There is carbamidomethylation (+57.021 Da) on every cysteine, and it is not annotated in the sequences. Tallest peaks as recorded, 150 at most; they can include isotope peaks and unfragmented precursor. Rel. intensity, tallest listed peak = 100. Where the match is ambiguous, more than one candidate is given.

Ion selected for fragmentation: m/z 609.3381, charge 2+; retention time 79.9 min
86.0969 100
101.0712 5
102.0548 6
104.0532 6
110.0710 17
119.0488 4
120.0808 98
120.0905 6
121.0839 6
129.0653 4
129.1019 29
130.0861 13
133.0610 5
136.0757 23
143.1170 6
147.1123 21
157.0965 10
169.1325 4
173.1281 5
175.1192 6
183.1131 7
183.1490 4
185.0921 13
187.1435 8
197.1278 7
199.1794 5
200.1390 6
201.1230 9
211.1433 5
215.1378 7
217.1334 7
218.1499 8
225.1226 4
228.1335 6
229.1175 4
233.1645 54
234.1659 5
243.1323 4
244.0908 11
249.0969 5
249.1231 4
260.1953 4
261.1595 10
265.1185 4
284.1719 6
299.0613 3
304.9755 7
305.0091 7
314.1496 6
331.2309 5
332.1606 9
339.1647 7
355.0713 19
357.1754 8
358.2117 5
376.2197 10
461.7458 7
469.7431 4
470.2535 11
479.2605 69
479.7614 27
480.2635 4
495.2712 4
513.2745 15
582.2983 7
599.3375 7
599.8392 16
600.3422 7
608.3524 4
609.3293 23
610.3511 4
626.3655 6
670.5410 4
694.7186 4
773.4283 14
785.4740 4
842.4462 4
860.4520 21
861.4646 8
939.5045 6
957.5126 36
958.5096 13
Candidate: LFPSFIHTQK
Certainty: 99%
Could also be: -
Monoisotopic mass: 1216.6604 Da | Precursor error: +1.0 ppm | Bonds covered: 7 of 9 | Measured neutral mass: 1216.662 Da | Peptide ends: one end was not made by the enzyme | Order taken from the database: L1-F2, T8-Q9
Peak labels: 86.0969 is immonium L/I; 120.0808 is immonium F; 479.2605 is y8(2+); 233.1645 is a2; 957.5126 is y8; 129.1019 is y1-H2O; 479.7614 is y8(2+)+i; 147.1123 is y1; 860.4520 is y7; 110.0710 is immonium H; 513.2745 is y4; 773.4283 is y6; 185.0921 is int(PS); 130.0861 is y1-NH3; 958.5096 is y8+i; 470.2535 is y8-H2O(2+); 376.2197 is y3; 261.1595 is b2; 157.0965 is int(PS-CO); 332.1606 is int(FPS); 582.2983 is int(PSFIH); 314.1496 is int(FPS-H2O); 121.0839 is immonium F+i; 626.3655 is y5; 939.5045 is y8-H2O; 234.1659 is a2+i; 101.0712 is immonium Q; 358.2117 is b3; 480.2635 is y8(2+)+2i; 842.4462 is b7; 495.2712 is y4-H2O

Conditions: Proteins were proteolysed with trypsin. Peptides were fragmented with HCD and the spectra were recorded on Q Exactive HF-X.